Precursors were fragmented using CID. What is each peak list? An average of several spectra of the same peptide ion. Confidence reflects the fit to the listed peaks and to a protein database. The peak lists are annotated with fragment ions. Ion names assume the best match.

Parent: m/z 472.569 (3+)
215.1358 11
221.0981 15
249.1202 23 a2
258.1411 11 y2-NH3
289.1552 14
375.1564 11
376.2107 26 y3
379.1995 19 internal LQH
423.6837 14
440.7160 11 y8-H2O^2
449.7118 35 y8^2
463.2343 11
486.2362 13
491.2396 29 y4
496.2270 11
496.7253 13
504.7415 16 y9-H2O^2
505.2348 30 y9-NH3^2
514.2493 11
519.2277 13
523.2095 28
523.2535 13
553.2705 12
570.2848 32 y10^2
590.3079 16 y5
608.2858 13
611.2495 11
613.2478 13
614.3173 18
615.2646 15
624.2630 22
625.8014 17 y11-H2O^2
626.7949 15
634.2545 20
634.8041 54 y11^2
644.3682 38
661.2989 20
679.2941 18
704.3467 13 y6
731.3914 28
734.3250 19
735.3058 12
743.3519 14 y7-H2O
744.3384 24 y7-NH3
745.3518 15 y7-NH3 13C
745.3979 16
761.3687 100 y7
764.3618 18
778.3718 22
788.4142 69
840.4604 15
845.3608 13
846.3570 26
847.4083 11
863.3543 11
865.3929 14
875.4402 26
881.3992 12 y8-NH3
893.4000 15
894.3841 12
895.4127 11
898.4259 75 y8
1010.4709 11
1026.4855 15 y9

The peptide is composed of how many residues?
Its length is 12 residues.

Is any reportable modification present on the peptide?
None to report.

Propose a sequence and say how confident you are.
FELQHGNVDTQK
Match confidence: 99%
Close rivals: none

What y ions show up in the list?
y3, y4, y5, y6, y7, y8, y9, y10 and y11.

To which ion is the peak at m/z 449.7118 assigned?
The peak at m/z 449.7118 is y8^2: the last 8 residues (HGNVDTQK), charge 2+.

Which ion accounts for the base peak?
For m/z 761.3687, the assignment is y7: the last 7 residues (GNVDTQK), charge 1+.